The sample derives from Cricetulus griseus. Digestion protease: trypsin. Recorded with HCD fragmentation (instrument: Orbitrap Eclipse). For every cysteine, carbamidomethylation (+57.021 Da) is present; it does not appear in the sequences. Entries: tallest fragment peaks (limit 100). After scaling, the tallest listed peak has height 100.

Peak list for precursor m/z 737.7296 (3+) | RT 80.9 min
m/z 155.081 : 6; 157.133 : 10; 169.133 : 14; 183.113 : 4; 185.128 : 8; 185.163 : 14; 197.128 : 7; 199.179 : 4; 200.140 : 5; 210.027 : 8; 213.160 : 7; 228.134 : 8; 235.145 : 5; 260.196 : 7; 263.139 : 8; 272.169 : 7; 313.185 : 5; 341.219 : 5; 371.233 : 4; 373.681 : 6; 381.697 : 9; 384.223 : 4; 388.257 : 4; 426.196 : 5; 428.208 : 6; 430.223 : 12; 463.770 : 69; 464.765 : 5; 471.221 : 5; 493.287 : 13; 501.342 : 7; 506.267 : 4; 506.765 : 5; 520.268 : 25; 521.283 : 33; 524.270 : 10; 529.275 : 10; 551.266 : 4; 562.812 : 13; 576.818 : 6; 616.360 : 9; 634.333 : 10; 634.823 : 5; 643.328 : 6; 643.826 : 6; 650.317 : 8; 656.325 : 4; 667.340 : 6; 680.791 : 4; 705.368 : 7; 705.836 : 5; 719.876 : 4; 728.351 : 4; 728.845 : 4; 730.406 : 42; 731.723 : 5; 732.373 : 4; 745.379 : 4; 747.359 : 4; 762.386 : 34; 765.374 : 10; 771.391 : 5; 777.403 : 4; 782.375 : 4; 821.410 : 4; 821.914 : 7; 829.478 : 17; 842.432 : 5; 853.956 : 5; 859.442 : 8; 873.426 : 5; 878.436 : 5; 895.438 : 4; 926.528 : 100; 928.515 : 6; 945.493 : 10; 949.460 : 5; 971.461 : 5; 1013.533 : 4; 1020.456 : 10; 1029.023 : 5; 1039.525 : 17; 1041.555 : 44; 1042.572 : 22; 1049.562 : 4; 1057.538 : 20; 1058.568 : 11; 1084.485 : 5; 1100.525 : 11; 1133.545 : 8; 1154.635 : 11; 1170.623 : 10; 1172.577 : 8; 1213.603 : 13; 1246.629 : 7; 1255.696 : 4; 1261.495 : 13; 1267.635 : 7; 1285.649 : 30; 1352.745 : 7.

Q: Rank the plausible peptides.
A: LAQAHPSGPPTLDPVNDLQLK
ID confidence: 0.99

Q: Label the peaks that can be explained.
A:
ion	m/z
internal GP	155.081
a2	157.133
internal PV-28	169.133
b2	185.128
internal PV	197.128
y2	260.196
b3	313.185
y3-17	371.233
b8^2	381.697
b4	384.223
y3	388.257
internal DPVN	426.196
b9^2	430.223
y8^2	463.770
internal NDLQ	471.221
a5	493.287
y4	501.342
b11-18^2	520.268
b5	521.283
internal PPTLD	524.270
b11^2	529.275
b12-18^2	576.818
y5	616.360
b13-17^2	634.823
b13^2	643.328
b13^2 13C	643.826
internal PVNDLQ	667.340
b7	705.368
y6	730.406
p-18^3	731.723
b8	762.386
y7	829.478
b9	859.442
y8	926.528
b11-18	1039.525
y9	1041.555
b11	1057.538
y10	1154.635
b12	1170.623
y11	1255.696
b13-18	1267.635
b13	1285.649
y12	1352.745

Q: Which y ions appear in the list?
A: y2, y3, y4, y5, y6, y7, y8, y9, y10, y11 and y12.

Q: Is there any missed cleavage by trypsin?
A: Zero.

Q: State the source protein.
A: Superkiller complex protein 2 (I79_016437, G3HZD7), residues 938 to 958 (other genes whose proteins hold it: 3).

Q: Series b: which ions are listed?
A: b2, b3, b4, b5, b7, b8, b9, b11, b12 and b13.